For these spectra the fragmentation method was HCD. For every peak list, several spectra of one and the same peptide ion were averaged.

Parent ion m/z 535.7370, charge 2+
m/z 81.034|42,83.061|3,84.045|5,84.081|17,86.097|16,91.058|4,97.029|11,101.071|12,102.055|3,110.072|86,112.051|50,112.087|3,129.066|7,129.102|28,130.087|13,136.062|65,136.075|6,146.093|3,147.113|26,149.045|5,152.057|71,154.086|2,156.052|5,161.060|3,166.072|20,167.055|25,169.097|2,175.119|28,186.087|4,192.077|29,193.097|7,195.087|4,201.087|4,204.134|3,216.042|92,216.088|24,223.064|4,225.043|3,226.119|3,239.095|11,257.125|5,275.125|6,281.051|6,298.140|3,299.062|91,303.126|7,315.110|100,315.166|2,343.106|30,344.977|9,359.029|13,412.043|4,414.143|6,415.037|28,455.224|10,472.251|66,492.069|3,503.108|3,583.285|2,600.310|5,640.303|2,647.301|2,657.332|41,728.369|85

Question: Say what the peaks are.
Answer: 175.119 -> y1 +R, 472.251 -> y4 +PAE, 600.310 -> y5 +Q, 657.332 -> y6 +G, 728.369 -> y7 +A, 343.106 -> b2 +Y(+79.97)V, 414.143 -> b3 +A, 455.224 -> y4-NH3, 583.285 -> y5-NH3, 640.303 -> y6-NH3, 216.042 -> a1, 315.110 -> a2, 257.125 -> AGQ internal, 298.140 -> PAE internal, 84.045 -> Imm-E-H2O, 101.071 -> Imm-Q, 102.055 -> Imm-E, 112.087 -> Imm-R-NH3, 136.075 -> Imm-Y

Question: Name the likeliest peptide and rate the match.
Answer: Y(+79.97)VAGQPAER
Conf.: 99%

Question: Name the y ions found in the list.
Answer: y1, y4, y5, y6 and y7.

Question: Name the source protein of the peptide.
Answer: UPF0294 protein YafD (yafD, P0A8U2), residues 10 to 18.

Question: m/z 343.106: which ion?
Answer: That peak, m/z 343.106, is b2: the first 2 residues (YV), charge 1+.

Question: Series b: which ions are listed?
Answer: b2 and b3.